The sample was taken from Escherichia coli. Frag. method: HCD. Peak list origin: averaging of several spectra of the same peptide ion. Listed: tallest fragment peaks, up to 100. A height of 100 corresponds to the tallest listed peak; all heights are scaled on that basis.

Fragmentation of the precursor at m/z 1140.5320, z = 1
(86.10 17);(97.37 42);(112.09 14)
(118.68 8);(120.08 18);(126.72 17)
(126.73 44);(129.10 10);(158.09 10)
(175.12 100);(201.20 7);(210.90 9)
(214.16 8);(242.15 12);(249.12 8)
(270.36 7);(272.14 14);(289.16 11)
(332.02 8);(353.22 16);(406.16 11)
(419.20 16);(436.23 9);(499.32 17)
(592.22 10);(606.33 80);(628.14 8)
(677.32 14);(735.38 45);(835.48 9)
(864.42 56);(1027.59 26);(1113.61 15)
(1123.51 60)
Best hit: FEEEGIFNR (prob. 0.99)
Chemical formula: C51H73N13O17; Monoisotopic mass: 1139.5247 Da; Order not shown by the fragments: F1-E2
Marked peaks:
y1	175.12
y2	289.16
y3	436.23
y5	606.33
y6	735.38
y7	864.42
b3	406.16
b5	592.22
a2	249.12
p-NH3	1123.51
immonium L/I	86.10
immonium R-NH3	112.09
immonium F	120.08